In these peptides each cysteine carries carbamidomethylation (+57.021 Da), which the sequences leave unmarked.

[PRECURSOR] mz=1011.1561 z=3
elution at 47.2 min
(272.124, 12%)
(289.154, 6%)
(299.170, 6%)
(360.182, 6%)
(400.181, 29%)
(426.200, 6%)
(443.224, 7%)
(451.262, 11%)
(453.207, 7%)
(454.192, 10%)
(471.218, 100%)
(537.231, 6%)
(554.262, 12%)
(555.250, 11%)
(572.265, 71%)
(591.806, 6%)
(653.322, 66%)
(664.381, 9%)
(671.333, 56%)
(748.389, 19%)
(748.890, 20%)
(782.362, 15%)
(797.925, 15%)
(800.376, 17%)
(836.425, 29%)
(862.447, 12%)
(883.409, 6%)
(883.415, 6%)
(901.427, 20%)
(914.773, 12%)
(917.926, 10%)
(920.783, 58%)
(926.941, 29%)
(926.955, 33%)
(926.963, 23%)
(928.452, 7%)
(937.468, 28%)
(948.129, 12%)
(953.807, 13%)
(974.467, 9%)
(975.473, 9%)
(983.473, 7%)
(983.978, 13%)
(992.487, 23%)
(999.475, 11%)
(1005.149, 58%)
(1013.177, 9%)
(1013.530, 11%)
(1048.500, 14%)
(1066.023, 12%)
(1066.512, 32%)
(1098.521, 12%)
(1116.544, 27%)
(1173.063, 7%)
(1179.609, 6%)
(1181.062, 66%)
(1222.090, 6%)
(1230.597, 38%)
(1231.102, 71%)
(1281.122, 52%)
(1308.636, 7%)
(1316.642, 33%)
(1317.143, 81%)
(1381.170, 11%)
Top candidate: GDVQATVETFMEEVKTSLETGDNVYLR 0.99
Modifications: none | Chemical formula: C130H207N33O48S | Calculated monoisotopic mass: 3030.4492 Da | Mass error: -0.9 ppm | Matched intensity: 88% | Bonds covered: 20 of 26 | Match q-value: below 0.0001 | Order not shown by the fragments: G1-D2, K15-T16, G21-D22, N23-V24, Y25-R27
Peak identities: y3 = 451.262, y5 = 664.381, y7 = 836.425, y8 = 937.468, y9 = 1066.512, y10 = 1179.609, y13(2+) = 748.389, y14(2+) = 797.925, y15(2+) = 862.447, y16(2+) = 926.963, y17(2+) = 992.487, y18(2+) = 1066.023, y19(2+) = 1116.544, y20(2+) = 1181.062, y21(2+) = 1230.597, y22(2+) = 1281.122, y23(2+) = 1316.642, y24(3+) = 920.783, y25(3+) = 953.807, b3 = 272.124, b4 = 400.181, b5 = 471.218, b6 = 572.265, b7 = 671.333, b8 = 800.376, b9 = 901.427, b10 = 1048.500, b16(2+) = 883.415, b17(2+) = 926.941, b18(2+) = 983.473, b20(2+) = 1098.521, y17-NH3(2+) = 983.978, y21-NH3(2+) = 1222.090, b5-H2O = 453.207, b5-NH3 = 454.192, b6-H2O = 554.262, b7-H2O = 653.322, b8-H2O = 782.362, b17-H2O(2+) = 917.926, b18-H2O(2+) = 974.467, a5 = 443.224, p-H2O(3+) = 1005.149, VQA internal = 299.170, y13(2+) M+1 = 748.890, y21(2+) M+1 = 1231.102, y23(2+) M+1 = 1317.143

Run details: Material from Flavobacterium sp. F52 was analysed. Digest: trypsin. The spectra were recorded on Orbitrap Fusion.